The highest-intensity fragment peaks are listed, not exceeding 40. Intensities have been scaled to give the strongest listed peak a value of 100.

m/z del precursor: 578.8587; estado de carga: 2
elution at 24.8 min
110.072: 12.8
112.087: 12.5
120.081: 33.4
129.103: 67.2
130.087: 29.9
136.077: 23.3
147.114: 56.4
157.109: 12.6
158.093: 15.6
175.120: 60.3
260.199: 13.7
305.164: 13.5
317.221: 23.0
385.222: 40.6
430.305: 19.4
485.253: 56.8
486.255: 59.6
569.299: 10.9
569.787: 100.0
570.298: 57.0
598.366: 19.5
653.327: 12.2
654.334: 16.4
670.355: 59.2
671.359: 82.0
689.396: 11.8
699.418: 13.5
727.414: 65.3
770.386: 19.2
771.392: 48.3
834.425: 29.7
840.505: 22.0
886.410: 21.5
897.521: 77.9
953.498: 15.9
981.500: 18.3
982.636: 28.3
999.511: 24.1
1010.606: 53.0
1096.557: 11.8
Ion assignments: y1 +K 147.114, y2 +L 260.199, y3 +G 317.221, y4 +L 430.305, b5 598.366, b6 +E 727.414, b7 +L 840.505, b8 +G 897.521, b9 +L 1010.606, y1-H2O 129.103, y1-NH3 130.087, a6 699.418, R-NH3 immonium 112.087
Assignment: RLSLQELGLK
Confidence: high, 99%
Modified residues: none; Calculated mass: 1155.6976 Da; Explained intensity: 35%; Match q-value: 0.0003; Source protein: Stage III sporulation protein AG (DEACI_2498, A0A8S0WPS5); Measured neutral mass: 1155.703 Da
Likely interfering peptide: RIDGLDYFR, 2+, precursor 577.80. Ions: y1 175.120, b3 385.222, y3 485.253, b6 670.355, y6 770.386

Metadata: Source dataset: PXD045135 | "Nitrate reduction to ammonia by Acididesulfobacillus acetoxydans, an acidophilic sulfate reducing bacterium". Sample origin: Acididesulfobacillus acetoxydans. Acididesulfobacillus acetoxydans, an acidophilic sulfate reducer, was grown with nitrate or sulfate as electron acceptor to find enzymes of dissimilatory nitrate reduction to ammonium. Comparative proteomics of four biological replicates per condition was performed. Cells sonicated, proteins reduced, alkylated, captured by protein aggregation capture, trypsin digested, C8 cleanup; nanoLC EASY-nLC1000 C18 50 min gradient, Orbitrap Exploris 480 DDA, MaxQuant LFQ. Sample details: strain: DSM 29876; material: cells; medium: anoxic basal medium with glycerol and yeast extract; time: mid-exponential phase; treatment: sulfate as electron acceptor (20 mM sulfate). Enzyme used for proteolysis: trypsin. Spectra from Orbitrap Exploris 480, fragmentation method HCD.